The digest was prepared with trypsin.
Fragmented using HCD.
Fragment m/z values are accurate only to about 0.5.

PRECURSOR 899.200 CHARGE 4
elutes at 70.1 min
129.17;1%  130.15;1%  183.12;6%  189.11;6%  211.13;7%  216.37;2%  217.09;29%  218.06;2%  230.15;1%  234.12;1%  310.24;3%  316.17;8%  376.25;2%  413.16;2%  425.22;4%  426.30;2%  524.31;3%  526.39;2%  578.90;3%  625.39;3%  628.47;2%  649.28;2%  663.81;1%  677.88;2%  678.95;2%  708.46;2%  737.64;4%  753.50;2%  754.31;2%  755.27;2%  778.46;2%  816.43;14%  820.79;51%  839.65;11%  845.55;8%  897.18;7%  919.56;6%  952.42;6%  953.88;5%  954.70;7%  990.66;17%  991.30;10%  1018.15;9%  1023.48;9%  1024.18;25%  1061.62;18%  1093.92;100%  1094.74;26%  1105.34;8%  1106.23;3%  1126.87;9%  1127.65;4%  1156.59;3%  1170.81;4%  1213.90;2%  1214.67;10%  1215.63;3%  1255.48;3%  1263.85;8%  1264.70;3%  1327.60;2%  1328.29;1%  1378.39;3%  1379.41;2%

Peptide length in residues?
It contains 34 residues.

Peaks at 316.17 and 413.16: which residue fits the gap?
The distance between the peaks is 96.99, which fits the residue mass of proline (P), 97.05.

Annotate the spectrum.
a2 189.11
b2 217.09
b3 316.17
b4 413.16
y11^2+ 578.90
b6 625.39
y8 778.46
b8 or y16^2+ 839.65
y27^3+ 952.42
y18^2+ 953.88
y28^3+ 990.66
y19^2+ 1018.15
y29^3+ 1023.48
y31^3+ 1093.92
y21^2+ 1105.34
y32^3+ 1126.87
y11 1156.59
y22^2+ 1170.81
y24^2+ 1263.85
y26^2+ 1378.39

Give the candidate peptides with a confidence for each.
SEVPLVDVTKVSMSSQNDGFFAVHLKEGSEAASK
Estimated confidence: very strong, 99%
Competing matches: none

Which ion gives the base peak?
It is y31^3+ at m/z 1093.92: the last 31 residues (PLVDVTKVSMSSQNDGFFAVHLKEGSEAASK), charge 3+.

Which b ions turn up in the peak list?
b2, b3, b4 and b6.